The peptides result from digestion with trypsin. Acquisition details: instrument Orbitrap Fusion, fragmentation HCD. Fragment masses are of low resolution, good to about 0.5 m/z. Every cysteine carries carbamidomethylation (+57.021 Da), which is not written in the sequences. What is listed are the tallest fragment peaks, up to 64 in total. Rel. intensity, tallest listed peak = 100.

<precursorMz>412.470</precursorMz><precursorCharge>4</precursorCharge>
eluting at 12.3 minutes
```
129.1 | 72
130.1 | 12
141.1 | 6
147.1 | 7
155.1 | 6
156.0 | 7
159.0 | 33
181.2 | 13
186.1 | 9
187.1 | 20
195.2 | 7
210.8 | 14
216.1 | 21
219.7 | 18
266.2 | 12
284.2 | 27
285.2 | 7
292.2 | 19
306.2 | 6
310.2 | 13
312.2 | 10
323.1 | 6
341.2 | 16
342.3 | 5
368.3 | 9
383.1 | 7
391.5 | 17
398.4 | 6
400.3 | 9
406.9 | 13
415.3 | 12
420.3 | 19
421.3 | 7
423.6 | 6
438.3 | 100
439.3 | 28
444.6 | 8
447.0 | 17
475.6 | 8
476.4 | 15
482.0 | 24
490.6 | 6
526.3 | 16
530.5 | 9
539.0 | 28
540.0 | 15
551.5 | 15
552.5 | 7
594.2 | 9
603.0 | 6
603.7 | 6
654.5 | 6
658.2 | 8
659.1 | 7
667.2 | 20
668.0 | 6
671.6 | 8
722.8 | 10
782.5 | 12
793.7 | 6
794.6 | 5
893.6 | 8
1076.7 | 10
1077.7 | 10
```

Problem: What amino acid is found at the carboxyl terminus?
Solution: Lysine, symbol K.

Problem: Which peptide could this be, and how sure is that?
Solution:
1) VSQGAKPGEGGQLPGHK (0.99)

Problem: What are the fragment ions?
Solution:
129.1: y1-H2O+
147.1: y1+
159.0: a2+
187.1: b2+
219.7: y4++
266.2: y2-H2O+
284.2: y2+
323.1: y3-H2O+
341.2: y3+
415.3: a5+
438.3: y4+
439.3: y4+ iso1
539.0: y11++
551.5: y5+
552.5: y5+ iso1
603.0: y12++
667.2: y14++
1076.7: y11+

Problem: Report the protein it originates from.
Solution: Glutamate synthase [NADPH] large chain (gltB, A0AAX3WCW4), residues 996 to 1012 (not unique: other genes encoding it, 1).

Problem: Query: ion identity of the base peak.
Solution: Assignment for m/z 438.3: y4+, i.e. the last 4 residues (PGHK), charge 1+.

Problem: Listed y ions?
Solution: y1, y2, y3, y4, y5, y11, y12 and y14.

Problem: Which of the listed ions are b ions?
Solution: b2.